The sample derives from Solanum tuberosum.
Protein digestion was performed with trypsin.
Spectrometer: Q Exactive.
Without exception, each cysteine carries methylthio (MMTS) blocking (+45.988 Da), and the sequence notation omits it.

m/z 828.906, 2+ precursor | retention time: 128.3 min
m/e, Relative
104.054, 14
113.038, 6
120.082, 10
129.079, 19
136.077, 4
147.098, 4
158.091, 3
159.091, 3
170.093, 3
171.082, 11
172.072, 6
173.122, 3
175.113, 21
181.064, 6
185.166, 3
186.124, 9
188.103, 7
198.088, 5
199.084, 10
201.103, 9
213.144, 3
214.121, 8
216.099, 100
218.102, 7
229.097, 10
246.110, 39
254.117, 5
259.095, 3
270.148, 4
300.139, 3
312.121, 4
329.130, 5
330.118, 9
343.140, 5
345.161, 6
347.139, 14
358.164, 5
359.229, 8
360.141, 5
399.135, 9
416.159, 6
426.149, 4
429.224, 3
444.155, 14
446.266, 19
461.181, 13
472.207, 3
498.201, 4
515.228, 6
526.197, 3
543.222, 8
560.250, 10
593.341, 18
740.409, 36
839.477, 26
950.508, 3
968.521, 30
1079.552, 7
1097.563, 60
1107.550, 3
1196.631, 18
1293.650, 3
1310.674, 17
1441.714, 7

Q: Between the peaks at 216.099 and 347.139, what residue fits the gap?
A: With a residue mass of 131.040, methionine (M) matches the gap of 131.040.

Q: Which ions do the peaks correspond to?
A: immonium M at 104.054, immonium F at 120.082, y1-17 at 158.091, a2 at 188.103, b2-18 at 198.088, b2 at 216.099, int. EE at 259.095, b3-18 at 329.130, int. MNV at 345.161, b3 at 347.139, int. VEE at 358.164, b4-17 at 444.155, b4 at 461.181, int. NVEE at 472.207, b5-17 at 543.222, b5 at 560.250, y5 at 593.341, y6 at 740.409, y7 at 839.477, y8-18 at 950.508, y8 at 968.521, y9-18 at 1079.552, y9 at 1097.563, y10 at 1196.631, y11-17 at 1293.650, y11 at 1310.674, y12 at 1441.714

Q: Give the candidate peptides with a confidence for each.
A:
1. TNMNVEEVFFSIAR	0.99

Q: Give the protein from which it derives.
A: Small GTP-binding protein (KY290_038187, A0ABQ7TXQ3), residues 162 to 175; the same sequence is also encoded elsewhere (other genes: 3).

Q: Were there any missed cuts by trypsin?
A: No missed cleavages.

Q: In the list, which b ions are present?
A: b2, b3, b4 and b5.

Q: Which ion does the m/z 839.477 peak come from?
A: The ion observed at m/z 839.477 is y7. It represents the last 7 residues (VFFSIAR), charge 1+.